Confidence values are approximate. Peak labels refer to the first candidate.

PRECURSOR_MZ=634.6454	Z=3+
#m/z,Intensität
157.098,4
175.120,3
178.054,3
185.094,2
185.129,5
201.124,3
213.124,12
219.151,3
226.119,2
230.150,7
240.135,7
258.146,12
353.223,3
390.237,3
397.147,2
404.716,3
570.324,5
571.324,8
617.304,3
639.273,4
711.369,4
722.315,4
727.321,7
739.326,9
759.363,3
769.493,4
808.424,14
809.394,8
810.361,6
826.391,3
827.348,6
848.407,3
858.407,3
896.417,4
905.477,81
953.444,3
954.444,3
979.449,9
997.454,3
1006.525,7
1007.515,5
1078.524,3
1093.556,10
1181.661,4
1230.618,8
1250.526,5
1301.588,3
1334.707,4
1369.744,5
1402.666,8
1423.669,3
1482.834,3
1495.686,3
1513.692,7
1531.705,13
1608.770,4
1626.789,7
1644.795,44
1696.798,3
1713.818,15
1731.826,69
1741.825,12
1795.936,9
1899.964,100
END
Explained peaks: internal PS-CO = 157.098, internal PS = 185.094, internal SL = 201.124, a2 = 230.150, b2-H2O = 240.135, b2 = 258.146, b3-H2O = 353.223, y4 = 390.237, internal GDHS = 397.147, y8^2 = 404.716, y7 = 711.369, y8 = 808.424, b8 = 896.417, y9 = 905.477, b9-H2O = 979.449, y10 = 1006.525, y11 = 1093.556, y12 = 1230.618, y14 = 1402.666, y15-H2O = 1513.692, y15 = 1531.705, y16-H2O = 1626.789, y16 = 1644.795, y17-H2O = 1713.818, y17 = 1731.826
ID: [+57.0215]-LSLEGDHSTPPSAYGSVK
Confidence in the match: strong
Calculated monoisotopic mass: 1900.9167 Da; Precursor mass error: -1.2 ppm; Matched intensity: 55%; Bond coverage: 11 of 17; Observed mass: 1900.914 Da; Order taken from the database: G5-D6, S12-Y14, G15-K18

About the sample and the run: Species sampled: Homo sapiens. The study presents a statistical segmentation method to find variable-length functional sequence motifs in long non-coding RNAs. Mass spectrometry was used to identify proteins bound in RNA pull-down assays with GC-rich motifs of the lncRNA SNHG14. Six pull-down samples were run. Proteolytic enzyme: trypsin. Acquired on Orbitrap Exploris 480. Fragments with a clear isotope pattern were recalculated as singly charged ions.